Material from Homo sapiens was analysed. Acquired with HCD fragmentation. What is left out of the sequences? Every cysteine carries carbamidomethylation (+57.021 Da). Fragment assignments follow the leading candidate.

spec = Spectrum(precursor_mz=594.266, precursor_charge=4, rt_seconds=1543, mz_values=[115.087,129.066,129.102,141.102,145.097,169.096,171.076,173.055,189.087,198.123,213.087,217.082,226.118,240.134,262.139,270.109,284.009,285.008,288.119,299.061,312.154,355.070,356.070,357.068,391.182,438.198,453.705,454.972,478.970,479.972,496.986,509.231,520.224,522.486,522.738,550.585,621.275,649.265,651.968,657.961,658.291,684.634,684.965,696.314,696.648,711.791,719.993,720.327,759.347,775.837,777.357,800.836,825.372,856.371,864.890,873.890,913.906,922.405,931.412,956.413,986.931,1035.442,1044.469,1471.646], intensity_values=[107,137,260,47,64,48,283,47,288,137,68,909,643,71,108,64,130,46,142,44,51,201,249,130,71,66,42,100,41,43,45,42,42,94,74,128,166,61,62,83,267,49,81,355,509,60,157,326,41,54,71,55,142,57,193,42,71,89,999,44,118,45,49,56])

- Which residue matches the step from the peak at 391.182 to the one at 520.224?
  Observed difference: 129.042. Matching residue: glutamate (E). Residue mass: 129.043.

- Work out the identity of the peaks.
  262.14 -> y(2) +KD, 391.18 -> y(3) +E, 520.22 -> y(4) +E, 649.27 -> y(5) +E, 777.36 -> y(6) +K, 453.71 -> y(7)++ +E, 1035.44 -> y(8) +E, 711.79 -> y(11)++ +EEE, 775.84 -> y(12)++ +K, 825.37 -> y(13)++ +V, 550.59 -> y(13)+++, 931.41 -> y(15)++ +PD, 621.28 -> y(15)+++, 696.31 -> y(17)+++ +PQ, 522.49 -> y(17)++++, 719.99 -> y(18)+++ +A, 217.08 -> b(2) +TD, 288.12 -> b(3) +A, 759.35 -> y(6)-H2O, 922.41 -> y(15)-H2O++, 986.93 -> y(16)-NH3++, 270.11 -> b(3)-H2O, 189.09 -> a(2), 141.10 -> int(AP-CO), 169.10 -> int(AP), 198.12 -> int(PQ-CO), 213.09 -> int(PD), 226.12 -> int(PQ), 312.15 -> int(PDV), 438.20 -> int(PQPD), 522.74 -> y(17)++++ iso1, 696.65 -> y(17)+++ iso1, 720.33 -> y(18)+++ iso1

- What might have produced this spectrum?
  TDAPQPDVKEEEEEKEEEKD
Confidence in the match: 99%